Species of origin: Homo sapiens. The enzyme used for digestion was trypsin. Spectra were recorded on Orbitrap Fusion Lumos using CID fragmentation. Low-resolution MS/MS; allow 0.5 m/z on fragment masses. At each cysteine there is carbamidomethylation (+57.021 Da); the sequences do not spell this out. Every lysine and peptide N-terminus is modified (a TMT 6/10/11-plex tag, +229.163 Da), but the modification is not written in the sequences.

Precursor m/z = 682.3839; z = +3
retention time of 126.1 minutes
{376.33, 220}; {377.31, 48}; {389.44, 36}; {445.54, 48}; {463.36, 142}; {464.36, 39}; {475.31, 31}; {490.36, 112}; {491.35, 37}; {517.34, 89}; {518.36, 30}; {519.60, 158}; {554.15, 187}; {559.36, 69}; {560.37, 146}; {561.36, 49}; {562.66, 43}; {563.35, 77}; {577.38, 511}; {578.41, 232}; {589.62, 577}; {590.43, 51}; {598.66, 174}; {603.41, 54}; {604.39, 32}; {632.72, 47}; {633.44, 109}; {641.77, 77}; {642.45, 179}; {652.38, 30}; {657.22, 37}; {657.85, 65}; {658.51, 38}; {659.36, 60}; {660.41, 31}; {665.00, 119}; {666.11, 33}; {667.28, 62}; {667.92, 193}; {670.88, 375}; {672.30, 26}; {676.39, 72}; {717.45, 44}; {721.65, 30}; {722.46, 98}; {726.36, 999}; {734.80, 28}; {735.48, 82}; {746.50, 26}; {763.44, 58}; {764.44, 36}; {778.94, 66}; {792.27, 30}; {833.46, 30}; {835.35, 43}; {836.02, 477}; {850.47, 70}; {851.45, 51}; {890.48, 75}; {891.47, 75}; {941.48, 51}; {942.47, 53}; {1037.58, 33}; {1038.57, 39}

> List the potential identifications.
STVYPIFSASSVNSK [99%]

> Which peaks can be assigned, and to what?
y1 = 376.33; y2 = 463.36; y3 = 577.38; y5 = 763.44; y6 = 850.47; b3 = 517.34; b6 = 890.48; b7 = 1037.58; b7^2 = 519.60; b9^2 = 598.66; y3-H2O = 559.36; y3-NH3 = 560.37; y5-NH3 = 746.50; y6-NH3 = 833.46; b9-H2O^2 = 589.62; b12-H2O^2 or b12-NH3^2 = 726.36; y1 isotope = 377.31; y2 isotope = 464.36; b3 isotope = 518.36; y3-NH3 isotope = 561.36; y5 isotope = 764.44

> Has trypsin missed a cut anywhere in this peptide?
Missed sites: 0.